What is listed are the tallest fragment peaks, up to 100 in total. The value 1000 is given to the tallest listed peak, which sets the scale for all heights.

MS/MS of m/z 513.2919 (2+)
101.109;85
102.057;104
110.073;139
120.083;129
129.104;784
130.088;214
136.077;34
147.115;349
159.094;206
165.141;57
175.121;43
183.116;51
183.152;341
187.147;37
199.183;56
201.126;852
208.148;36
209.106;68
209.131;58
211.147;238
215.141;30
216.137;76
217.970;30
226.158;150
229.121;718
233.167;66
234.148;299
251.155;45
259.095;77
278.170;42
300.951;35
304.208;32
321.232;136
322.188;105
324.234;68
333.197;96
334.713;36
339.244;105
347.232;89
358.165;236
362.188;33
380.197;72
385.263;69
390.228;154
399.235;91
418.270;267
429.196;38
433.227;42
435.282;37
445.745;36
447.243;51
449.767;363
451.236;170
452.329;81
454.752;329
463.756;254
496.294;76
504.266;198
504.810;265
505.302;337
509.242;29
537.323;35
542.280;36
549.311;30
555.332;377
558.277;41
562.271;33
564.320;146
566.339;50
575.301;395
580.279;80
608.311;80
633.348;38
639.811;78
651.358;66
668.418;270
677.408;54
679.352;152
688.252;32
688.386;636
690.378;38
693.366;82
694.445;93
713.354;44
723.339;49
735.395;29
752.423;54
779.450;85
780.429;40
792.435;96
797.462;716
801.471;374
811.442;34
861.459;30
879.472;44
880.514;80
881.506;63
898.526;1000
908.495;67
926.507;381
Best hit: VEELHAISK - 99%
Chemical formula: C45H76N12O15
Theoretical neutral mass: 1024.5553 Da
Precursor mass error: +13.6 ppm
Intensity explained: 52%
Neutral mass: 1024.569 Da
Peptide ends: one end was not made by the enzyme
Order taken from the database: none
Annotation:
ion	m/z
y1	147.12
y2	234.15
y3	347.23
y4	418.27
y5	555.33
y5++	278.17
y6	668.42
y6++	334.71
y7	797.46
y7++	399.24
y8	926.51
y8++	463.76
b2	229.12
b3	358.17
b5	608.31
b6	679.35
b7	792.44
b8	879.47
y1-H2O	129.10
y1-NH3	130.09
y2-H2O	216.14
y5-H2O	537.32
y7-H2O	779.45
y7-NH3	780.43
y7-H2O++	390.23
y8-H2O	908.50
y8-H2O++	454.75
b8-H2O	861.46
a2	201.13
a6	651.36
int HA	209.11
int LH	251.16
int EE	259.10
int ELH-H2O	362.19
int ELH	380.20
int ELHA	451.24
int EELH	509.24
immonium K	101.11
immonium E	102.06
immonium H	110.07

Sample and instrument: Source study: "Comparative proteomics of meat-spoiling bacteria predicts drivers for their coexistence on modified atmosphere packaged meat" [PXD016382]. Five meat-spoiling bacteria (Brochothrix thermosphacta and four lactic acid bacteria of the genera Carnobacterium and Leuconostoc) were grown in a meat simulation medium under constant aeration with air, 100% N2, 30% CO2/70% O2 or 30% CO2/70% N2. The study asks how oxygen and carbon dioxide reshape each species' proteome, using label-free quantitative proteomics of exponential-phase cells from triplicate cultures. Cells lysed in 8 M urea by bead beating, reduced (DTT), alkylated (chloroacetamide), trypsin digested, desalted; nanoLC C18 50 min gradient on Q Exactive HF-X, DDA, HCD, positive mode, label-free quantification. Sample conditions: material: bacterial cells; medium: meat simulation medium; time: exponential growth phase. The peptides come from proteins digested with trypsin. MS instrument: Q Exactive HF-X | fragmentation: HCD.